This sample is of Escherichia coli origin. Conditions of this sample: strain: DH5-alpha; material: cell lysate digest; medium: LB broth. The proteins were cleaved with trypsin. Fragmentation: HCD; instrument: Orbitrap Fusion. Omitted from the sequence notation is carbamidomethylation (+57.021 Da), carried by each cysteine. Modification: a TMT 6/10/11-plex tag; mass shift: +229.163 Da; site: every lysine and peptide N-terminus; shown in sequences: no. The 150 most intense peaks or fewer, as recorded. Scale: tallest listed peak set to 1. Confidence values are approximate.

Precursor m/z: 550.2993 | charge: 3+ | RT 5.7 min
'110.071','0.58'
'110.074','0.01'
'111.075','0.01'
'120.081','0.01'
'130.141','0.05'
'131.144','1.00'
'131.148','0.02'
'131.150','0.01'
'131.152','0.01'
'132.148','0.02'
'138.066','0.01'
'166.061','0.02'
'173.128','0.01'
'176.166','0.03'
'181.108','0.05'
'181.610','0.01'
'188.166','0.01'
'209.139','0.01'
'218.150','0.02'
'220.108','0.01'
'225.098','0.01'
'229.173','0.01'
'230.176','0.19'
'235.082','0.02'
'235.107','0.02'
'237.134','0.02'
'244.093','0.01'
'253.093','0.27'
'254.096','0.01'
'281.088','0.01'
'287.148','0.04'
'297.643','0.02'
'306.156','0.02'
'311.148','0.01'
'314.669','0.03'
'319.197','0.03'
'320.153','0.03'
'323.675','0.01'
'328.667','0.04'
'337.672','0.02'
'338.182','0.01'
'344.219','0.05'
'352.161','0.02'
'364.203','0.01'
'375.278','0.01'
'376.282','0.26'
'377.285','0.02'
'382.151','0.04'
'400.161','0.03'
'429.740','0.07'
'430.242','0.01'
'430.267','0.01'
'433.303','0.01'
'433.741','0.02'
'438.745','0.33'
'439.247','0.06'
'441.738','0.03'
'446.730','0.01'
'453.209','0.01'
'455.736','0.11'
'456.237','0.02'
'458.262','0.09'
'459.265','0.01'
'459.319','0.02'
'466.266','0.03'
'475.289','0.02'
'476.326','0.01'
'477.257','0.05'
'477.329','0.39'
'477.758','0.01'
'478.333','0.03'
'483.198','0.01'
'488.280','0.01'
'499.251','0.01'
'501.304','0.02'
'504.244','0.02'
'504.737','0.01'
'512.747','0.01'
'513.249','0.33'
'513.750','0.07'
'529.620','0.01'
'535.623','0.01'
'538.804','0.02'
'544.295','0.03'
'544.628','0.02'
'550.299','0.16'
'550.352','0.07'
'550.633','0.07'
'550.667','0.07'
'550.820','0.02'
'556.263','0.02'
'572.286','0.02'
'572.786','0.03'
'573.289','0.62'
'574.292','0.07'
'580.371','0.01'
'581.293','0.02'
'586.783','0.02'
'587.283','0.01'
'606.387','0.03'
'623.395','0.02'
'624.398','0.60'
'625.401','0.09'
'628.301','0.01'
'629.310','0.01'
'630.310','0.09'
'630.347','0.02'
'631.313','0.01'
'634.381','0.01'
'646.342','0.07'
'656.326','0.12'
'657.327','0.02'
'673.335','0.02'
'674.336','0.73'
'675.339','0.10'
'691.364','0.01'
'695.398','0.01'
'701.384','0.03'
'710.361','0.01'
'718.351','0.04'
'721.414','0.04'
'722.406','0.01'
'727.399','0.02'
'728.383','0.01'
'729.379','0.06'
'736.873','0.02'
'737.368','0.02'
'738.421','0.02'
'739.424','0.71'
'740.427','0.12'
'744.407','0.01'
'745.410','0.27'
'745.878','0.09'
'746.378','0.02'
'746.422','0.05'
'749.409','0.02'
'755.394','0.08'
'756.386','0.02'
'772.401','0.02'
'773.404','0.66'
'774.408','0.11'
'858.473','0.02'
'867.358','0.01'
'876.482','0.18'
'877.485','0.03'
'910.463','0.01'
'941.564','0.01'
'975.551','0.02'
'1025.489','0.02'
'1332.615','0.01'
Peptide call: NNDTVHDFTK
Certainty: 0.99
Molecular formula: C66[13C]8H115N17[15N]2O23
Calculated monoisotopic mass: 1647.8622 Da
Error: +8.4 ppm
Matched intensity: 82%
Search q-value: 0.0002
From protein: Cytosol non-specific dipeptidase (pepD, P15288)
Protein's organism: Escherichia coli
Measured neutral mass: 1647.876 Da
Order not fixed by the main ion series: none
Fragment matches:
  131.144 reporter
  674.336 b4
  739.424 y4
  773.404 b5
  573.289 b3
  624.398 y3
  110.071 imm. H
  477.329 y2
  438.745 y5 2+
  513.249 b7 2+
  745.410 a5
  253.093 int(HD)
  376.282 y1
  876.482 y5
  550.299 prec 3+
  656.326 b4-H2O
  740.427 y4 iso1
  455.736 b6 2+
  774.408 b5 iso1
  675.339 b4 iso1
  458.262 b2
  625.401 y3 iso1
  755.394 b5-H2O
  429.740 y5-H2O 2+
  513.750 b7 2+ iso1
  574.292 b3 iso1
  646.342 a4
  550.633 prec 3+ iso1
  439.247 y5 2+ iso1
  344.219 b1
  130.141 reporter
  721.414 y4-H2O
  478.333 y2 iso1
  877.485 y5 iso1
  544.295 prec-H2O 3+
  400.161 int(HDF)
  606.387 y3-H2O
  1025.489 b7
  237.134 int(VH)
  456.237 b6 2+ iso1
  352.161 int(VHD)
  586.783 b8 2+
  377.285 y1 iso1
  858.473 y5-H2O
  504.244 b7-H2O 2+
  556.263 b3-NH3
  459.319 y2-H2O
  544.628 prec-H2O 3+ iso1
  975.551 y6
  657.327 b4-H2O iso1
  131.148 reporter
  538.804 y7 2+
  628.301 b9-H2O 2+
  111.075 imm. H iso1
  430.242 y5-H2O 2+ iso1
  254.096 int(HD) iso1
  225.098 int(HD-CO)
  910.463 b6
  488.280 y6 2+
  430.267 a2
  120.081 imm. F
  504.737 b7-NH3 2+
  453.209 int(DTVH)
  338.182 int(TVH)
  209.139 int(VH-CO)
  446.730 b6-H2O 2+
  459.265 b2 iso1
  587.283 b8 2+ iso1
  131.150 reporter